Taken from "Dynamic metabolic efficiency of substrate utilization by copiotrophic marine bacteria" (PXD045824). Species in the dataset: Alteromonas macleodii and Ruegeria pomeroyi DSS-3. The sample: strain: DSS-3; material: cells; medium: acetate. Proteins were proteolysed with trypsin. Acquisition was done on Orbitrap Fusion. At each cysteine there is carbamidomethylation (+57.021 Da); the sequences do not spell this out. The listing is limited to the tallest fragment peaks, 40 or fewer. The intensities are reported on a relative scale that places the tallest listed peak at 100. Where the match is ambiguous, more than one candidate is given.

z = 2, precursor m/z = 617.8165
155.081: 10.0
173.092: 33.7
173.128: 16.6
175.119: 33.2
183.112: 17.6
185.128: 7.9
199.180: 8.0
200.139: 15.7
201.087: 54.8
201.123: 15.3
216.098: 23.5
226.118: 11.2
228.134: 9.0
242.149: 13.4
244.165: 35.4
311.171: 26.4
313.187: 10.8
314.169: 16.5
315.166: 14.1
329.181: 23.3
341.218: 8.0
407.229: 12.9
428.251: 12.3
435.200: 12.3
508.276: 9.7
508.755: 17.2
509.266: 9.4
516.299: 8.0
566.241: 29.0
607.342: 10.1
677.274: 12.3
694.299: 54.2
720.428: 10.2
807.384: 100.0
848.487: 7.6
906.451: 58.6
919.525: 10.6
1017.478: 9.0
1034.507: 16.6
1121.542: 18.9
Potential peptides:
1) LSQVIQMMER - 99%
Molecular formula: C51H91N15O16S2
Monoisotopic mass: 1233.6210 Da
Share of listed intensity explained: 68%
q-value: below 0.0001
Species: Ruegeria pomeroyi
Precursor neutral mass: 1233.618 Da
Peak labels: 807.384 y6 | 906.451 y7 | 694.299 y5 | 175.119 y1 | 566.241 y4 | 311.171 b3-18 | 216.098 internal SQ | 329.181 b3 | 1121.542 y9 | 183.112 b2-18 | 508.755 y8-18(2+) | 1034.507 y8 | 173.128 a2 | 200.139 internal QV-28 | 201.123 b2 | 315.166 internal SQV | 242.149 internal IQ | 435.200 y3 | 677.274 y5-17 | 428.251 b4 | 228.134 internal QV | 1017.478 y8-17 | 341.218 internal QVI
Further peaks fit a co-eluting peptide: AELAQLVTYPK (2+, m/z 616.85): 201.087 b2 | 244.165 y2 | 314.169 b3 | 407.229 y3 | 508.276 y4 | 607.342 y5 | 720.428 y6 | 848.487 y7 | 919.525 y8